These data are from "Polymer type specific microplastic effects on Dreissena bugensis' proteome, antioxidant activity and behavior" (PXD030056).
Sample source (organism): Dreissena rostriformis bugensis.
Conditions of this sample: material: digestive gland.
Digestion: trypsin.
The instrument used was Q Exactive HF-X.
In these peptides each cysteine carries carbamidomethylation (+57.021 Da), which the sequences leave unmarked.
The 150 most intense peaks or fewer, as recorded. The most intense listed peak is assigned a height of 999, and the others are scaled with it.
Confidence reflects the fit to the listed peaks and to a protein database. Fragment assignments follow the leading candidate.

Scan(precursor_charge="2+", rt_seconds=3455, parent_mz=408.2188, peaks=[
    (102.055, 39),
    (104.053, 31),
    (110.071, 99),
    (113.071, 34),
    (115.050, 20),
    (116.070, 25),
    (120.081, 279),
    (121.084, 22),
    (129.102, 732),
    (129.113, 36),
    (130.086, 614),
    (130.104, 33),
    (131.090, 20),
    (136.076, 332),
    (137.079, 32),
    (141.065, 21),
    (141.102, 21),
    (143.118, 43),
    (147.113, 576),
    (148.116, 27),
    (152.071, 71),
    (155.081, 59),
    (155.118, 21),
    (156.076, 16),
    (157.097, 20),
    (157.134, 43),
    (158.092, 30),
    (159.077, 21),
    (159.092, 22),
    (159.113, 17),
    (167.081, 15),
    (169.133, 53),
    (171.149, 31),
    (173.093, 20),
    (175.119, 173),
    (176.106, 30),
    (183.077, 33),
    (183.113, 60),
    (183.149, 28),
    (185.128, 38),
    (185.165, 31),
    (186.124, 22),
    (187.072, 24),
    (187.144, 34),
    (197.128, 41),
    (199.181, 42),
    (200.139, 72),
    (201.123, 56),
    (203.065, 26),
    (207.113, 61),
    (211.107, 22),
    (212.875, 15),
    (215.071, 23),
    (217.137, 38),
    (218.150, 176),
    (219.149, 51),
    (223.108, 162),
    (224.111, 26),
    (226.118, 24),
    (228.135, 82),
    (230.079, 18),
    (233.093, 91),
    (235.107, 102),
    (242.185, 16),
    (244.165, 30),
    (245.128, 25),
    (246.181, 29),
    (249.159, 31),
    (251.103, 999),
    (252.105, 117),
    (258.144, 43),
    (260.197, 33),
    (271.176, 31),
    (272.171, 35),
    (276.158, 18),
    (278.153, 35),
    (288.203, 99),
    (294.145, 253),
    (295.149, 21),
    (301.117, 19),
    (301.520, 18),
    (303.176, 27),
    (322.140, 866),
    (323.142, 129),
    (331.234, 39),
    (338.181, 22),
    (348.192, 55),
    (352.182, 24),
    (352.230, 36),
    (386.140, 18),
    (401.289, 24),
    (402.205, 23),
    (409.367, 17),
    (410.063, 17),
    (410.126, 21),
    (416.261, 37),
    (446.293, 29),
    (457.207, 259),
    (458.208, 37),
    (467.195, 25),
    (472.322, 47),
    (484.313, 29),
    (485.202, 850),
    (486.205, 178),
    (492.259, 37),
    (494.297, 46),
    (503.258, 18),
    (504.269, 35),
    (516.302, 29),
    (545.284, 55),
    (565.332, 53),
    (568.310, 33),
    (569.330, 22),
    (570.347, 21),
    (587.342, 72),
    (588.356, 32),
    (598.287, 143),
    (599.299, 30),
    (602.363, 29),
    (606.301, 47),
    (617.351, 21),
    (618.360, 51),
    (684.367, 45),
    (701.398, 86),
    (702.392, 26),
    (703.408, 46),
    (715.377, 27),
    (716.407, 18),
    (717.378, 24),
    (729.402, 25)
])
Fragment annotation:
147.113	y1
218.150	y2
331.234	y3
235.107	b2
485.202	b4
598.287	b5
129.102	y1-H2O
130.086	y1-NH3
200.139	y2-H2O
201.123	y2-NH3
467.195	b4-H2O
207.113	a2
457.207	a4
136.076	immonium Y
130.104	y1-H2O isotope
131.090	y1-NH3 isotope
137.079	immonium Y isotope
148.116	y1 isotope
458.208	a4 isotope
486.205	b4 isotope
Sequence: AYYSIAK
Conf.: 0.45
Next best: SYAYIAK [0.10]